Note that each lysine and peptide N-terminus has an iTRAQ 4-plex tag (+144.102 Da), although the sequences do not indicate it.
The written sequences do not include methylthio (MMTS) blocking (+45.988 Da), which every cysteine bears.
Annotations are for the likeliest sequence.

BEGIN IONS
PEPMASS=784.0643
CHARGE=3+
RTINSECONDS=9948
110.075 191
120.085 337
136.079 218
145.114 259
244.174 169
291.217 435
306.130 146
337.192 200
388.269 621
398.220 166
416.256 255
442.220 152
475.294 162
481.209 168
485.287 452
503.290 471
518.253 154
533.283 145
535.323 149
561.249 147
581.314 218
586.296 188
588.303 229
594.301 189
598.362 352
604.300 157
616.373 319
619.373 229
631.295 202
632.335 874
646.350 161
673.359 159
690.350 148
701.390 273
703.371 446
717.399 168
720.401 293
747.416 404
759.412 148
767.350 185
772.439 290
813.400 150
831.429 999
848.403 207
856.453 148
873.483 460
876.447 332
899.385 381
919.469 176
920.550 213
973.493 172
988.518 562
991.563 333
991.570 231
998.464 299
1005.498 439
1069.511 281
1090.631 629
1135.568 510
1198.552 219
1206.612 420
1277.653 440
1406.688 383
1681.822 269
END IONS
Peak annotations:
- 701.390: y5+
- 772.439: y6+ +A
- 873.483: y7+ +T
- 988.518: y8+ +D
- 1135.568: y9+ +F
- 1206.612: y10+ +A
- 1277.653: y11+ +A
- 1406.688: y12+ +E
- 244.174: b1+ +V
- 503.290: b4+ +TGT
- 632.335: b5+ +E
- 703.371: b6+ +A
- 831.429: b7+ +Q
- 856.453: y7-NH3+
- 485.287: b4-H2O+
- 813.400: b7-H2O+
- 475.294: a4+
Peptide: VTGTEAQIEAAFDTAYHILR [very high]
Modifications: only the fixed ones
Precursor error: -16.0 ppm
Bonds covered: 13 of 19
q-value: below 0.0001
Protein: Arsenate reductase ArsC (DN052_10615, A0A2W1KGJ4)
Protein positions: 110-129
Observed mass: 2349.171 Da

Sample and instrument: organism=Acidithiobacillus ferrooxidans ATCC 53993. The sample: strain: ATCC 53993; material: cells; itraq mix: control (114), adapted to 100 mM CdSO4 (115), 60 min shock in 75 mM CdSO4 (116). Protease for the digest: trypsin. Data were collected on TripleTOF 5600.